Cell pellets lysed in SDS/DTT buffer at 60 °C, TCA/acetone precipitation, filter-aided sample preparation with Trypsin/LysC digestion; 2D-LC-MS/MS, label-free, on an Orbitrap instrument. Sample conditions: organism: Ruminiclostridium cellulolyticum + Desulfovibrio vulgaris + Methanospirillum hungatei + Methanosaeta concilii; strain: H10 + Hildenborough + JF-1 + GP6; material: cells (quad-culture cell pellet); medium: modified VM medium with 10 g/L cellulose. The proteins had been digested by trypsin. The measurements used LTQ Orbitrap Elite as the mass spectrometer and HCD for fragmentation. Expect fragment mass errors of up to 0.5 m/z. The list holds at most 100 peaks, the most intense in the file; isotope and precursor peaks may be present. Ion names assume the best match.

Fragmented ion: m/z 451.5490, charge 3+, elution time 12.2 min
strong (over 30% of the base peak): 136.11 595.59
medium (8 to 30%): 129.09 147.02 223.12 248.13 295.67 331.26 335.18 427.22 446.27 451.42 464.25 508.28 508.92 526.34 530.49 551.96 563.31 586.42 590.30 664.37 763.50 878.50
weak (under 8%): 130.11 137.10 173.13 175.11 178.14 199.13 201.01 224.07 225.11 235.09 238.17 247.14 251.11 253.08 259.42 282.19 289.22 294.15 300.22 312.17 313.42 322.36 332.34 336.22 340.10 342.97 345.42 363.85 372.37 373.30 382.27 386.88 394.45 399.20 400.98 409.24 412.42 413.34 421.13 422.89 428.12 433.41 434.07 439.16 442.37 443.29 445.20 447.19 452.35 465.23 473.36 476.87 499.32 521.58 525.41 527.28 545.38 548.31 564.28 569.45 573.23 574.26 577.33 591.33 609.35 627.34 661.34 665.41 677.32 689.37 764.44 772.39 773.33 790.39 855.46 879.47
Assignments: 129.09 y1-H2O; 136.11 Imm-Y; 147.02 y1; 223.12 a2; 248.13 y2; 251.11 b2; 295.67 b5++; 335.18 y3; 446.27 y4-H2O; 464.25 y4; 465.23 y4 13C; 508.28 y9++; 551.96 y10++; 563.31 y5; 564.28 y5 13C; 586.42 y11-H2O++; 590.30 b5; 591.33 b5 13C; 595.59 y11++; 664.37 y6; 665.41 y6 13C; 689.37 b6; 763.50 y7; 764.44 y7 13C; 790.39 b7; 878.50 y8; 879.47 y8 13C
Candidates:
1) YSSHDVTVESTK | 0.99
Error: -0.3 ppm
Share of listed intensity explained: 57%
Backbone bonds with an ion: 11 of 11
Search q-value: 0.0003
Source protein: Sulfatase (Ccel_3382, B8I1N5)
Taxon: Ruminiclostridium cellulolyticum
Measured neutral mass: 1351.625 Da
Order not fixed by the main ion series: none